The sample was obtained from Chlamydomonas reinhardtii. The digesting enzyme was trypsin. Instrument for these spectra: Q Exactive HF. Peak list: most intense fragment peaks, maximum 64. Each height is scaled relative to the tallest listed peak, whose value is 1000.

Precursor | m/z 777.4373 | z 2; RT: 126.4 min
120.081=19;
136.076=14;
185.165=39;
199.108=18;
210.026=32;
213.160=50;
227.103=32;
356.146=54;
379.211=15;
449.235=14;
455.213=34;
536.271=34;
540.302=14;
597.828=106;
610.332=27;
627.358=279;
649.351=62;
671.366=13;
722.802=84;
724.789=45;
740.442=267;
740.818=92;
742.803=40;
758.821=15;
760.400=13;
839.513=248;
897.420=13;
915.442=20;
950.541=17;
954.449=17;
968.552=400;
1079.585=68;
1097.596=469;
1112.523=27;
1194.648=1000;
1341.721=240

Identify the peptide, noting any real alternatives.
LVFPEEVLPRGNAL
Conf.: 99%
Next best: none

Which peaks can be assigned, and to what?
120.081 imm(F)
185.165 a2
199.108 PE-CO internal
213.160 b2
227.103 PE internal
356.146 PEE internal
455.213 PEEV internal
540.302 y10-H2O 2+
597.828 y11 2+
610.332 y6-NH3
627.358 y6
671.366 y12 2+
740.442 y7
839.513 y8
950.541 y9-H2O
968.552 y9
1079.585 y10-H2O
1097.596 y10
1194.648 y11
1341.721 y12

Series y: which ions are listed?
y6, y7, y8, y9, y10, y11 and y12.

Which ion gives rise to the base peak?
The peak at m/z 1194.648 belongs to y11, i.e. the last 11 residues (PEEVLPRGNAL), charge 1+.